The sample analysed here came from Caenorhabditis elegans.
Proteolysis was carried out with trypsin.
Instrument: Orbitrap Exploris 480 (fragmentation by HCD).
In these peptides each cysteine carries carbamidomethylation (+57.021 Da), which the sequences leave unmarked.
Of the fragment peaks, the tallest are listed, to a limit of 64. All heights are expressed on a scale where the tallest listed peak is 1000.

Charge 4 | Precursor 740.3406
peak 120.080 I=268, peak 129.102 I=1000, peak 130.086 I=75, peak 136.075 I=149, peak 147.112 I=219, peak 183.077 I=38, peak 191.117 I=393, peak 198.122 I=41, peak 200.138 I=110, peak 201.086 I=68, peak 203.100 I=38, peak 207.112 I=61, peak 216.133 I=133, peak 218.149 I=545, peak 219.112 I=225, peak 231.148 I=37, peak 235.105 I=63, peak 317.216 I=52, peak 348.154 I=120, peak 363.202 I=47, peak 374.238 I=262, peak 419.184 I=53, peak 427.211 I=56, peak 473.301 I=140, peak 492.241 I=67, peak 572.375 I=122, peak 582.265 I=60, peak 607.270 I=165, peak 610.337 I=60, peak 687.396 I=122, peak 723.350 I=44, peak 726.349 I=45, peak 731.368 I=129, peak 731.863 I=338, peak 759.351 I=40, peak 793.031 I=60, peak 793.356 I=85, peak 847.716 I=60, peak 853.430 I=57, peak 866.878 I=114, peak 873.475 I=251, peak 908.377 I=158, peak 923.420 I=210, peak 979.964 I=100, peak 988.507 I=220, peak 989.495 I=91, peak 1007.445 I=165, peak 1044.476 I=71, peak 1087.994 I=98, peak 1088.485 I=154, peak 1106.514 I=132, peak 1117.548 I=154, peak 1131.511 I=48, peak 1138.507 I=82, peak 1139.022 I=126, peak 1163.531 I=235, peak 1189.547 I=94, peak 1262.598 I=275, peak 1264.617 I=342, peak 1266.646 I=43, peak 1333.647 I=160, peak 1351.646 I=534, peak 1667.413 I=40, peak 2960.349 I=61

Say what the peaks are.
610.34: y5
853.43: y8 +AGD
427.21: y8^2+
1131.51: y10 +YD
866.88: y15^2+
923.42: y16^2+ +L
979.96: y17^2+ +I
1044.48: y18^2+ +E
1087.99: y19^2+ +S
1138.51: y20^2+ +T
759.35: y20^3+
793.03: y21^3+ +T
219.11: b2 +AF
348.15: b3 +E
419.18: b4 +A
582.27: b5 +Y
191.12: a2
120.08: F immonium
136.08: Y immonium

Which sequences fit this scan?
AFEAYTTSEILDDENKYDAGDHGLQR, very high, 99%

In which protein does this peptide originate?
Ubiquitin carboxyl-terminal hydrolase 7 (math-33, Q7JKC3), residues 342 to 367.

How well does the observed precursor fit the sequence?
Compared with the calculated m/z (740.3402), the error amounts to +0.6 ppm.

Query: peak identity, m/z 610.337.
The peak at m/z 610.337 is y5: the last 5 residues (HGLQR), charge 1+.